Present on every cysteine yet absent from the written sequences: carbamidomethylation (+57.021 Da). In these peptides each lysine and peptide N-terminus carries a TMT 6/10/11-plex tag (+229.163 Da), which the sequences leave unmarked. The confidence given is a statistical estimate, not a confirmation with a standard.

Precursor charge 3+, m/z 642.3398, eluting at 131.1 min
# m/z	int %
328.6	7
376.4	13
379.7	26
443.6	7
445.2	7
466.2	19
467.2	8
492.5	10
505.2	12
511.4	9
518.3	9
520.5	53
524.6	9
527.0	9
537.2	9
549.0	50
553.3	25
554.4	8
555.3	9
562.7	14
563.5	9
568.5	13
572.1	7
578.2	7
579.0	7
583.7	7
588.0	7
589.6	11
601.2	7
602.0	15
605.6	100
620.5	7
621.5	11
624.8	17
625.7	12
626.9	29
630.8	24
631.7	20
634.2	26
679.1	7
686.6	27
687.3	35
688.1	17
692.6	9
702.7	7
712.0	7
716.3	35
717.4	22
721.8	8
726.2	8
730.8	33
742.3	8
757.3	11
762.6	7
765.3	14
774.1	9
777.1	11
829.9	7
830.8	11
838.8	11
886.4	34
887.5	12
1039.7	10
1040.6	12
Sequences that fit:
* EPVMAEPLLYSSFGR [99%]
PTMs: only the fixed ones
Elemental formula: C85[13C]4H138N19[15N]O25S
Precursor mass error: +0.4 ppm
Cleavages seen: 10 of 14
Order taken from the database: E1-V3, F13-R15
Fragment matches:
mz,ion
466.2,y4
467.2,y4 iso1
492.5,b7^2+
520.5,y9^2+
549.0,b8^2+
553.3,y5
554.4,y5 iso1
555.3,b3
605.6,b9^2+
620.5,y11^2+
687.3,b10^2+
716.3,y6
730.8,b11^2+
757.3,b5
774.1,b12^2+
886.4,b6
887.5,b6 iso1
1039.7,y9

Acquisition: The sample derives from Paratrimastix pyriformis. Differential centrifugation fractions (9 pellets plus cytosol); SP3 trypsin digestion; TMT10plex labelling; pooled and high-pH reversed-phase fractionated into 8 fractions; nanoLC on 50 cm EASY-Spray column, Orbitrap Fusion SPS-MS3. Experimental condition: material: cells; tmt channels: differential centrifugation subcellular fractions (LOPIT). Digestion: trypsin. Note that the data were acquired on Orbitrap Fusion with CID fragmentation. Fragments were measured at unit resolution, so match them within 0.5 m/z.